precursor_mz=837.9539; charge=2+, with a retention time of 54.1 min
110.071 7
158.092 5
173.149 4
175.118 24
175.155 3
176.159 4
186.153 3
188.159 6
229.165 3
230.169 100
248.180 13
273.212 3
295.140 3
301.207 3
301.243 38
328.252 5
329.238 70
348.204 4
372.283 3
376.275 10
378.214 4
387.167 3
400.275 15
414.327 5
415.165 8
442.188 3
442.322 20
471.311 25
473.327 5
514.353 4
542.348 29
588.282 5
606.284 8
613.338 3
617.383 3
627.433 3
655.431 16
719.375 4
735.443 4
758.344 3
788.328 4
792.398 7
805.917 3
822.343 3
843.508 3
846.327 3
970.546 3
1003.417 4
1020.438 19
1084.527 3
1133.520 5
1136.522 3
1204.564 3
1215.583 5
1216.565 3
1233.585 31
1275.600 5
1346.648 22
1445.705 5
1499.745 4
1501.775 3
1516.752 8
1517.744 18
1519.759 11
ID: (tmt)-VIPSQESMQLASR
Chance of being right: 99%
Close rivals: -
Monoisotopic mass: 1673.8973 Da
Error: -2.4 ppm
Share of listed intensity explained: 52%
Bonds covered: 6 of 12
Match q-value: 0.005
Protein's organism: Mus musculus
Neutral mass: 1673.893 Da
Marked peaks:
110.071 7 ?
158.092 5 y1-17
173.149 4 ?
175.118 24 y1
175.155 3 ?
176.159 4 ?
186.153 3 ?
188.159 6 ?
229.165 3 ?
230.169 100 whole tag
248.180 13 ?
273.212 3 ?
295.140 3 ?
301.207 3 ?
301.243 38 a1
328.252 5 ?
329.238 70 b1
348.204 4 ?
372.283 3 ?
376.275 10 ?
378.214 4 ?
387.167 3 ?
400.275 15 ?
414.327 5 a2
415.165 8 ?
442.188 3 internal-PSQE
442.322 20 b2
471.311 25 ?
473.327 5 ?
514.353 4 ?
542.348 29 ?
588.282 5 ?
606.284 8 ?
613.338 3 ?
617.383 3 ?
627.433 3 ?
655.431 16 ?
719.375 4 ?
735.443 4 ?
758.344 3 ?
788.328 4 ?
792.398 7 y7
805.917 3 ?
822.343 3 ?
843.508 3 ?
846.327 3 ?
970.546 3 b7
1003.417 4 ?
1020.438 19 ?
1084.527 3 ?
1133.520 5 ?
1136.522 3 y10
1204.564 3 ?
1215.583 5 y11-18
1216.565 3 y11-17
1233.585 31 y11
1275.600 5 ?
1346.648 22 y12
1445.705 5 ?
1499.745 4 ?
1501.775 3 ?
1516.752 8 ?
1517.744 18 ?
1519.759 11 ?
Probable co-eluting peptide: (tmt)-VAAALPGMESTQDR (2+, m/z 837.94): b2 400.275, b3 471.311, b4 542.348, y5 606.284, b5 655.431, y9 1020.438, y10 1133.520, y11 1204.564, y12 1275.600

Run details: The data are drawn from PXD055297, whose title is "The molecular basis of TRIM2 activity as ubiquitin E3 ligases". Species in the dataset: Homo sapiens and Mus musculus. Conditions of this sample: method: TMT isobaric labelling, high pH reversed-phase fractionation, nanoLC-MS/MS DDA; fraction: fraction 11. The enzyme used for digestion was trypsin. Fragmentation technique: HCD.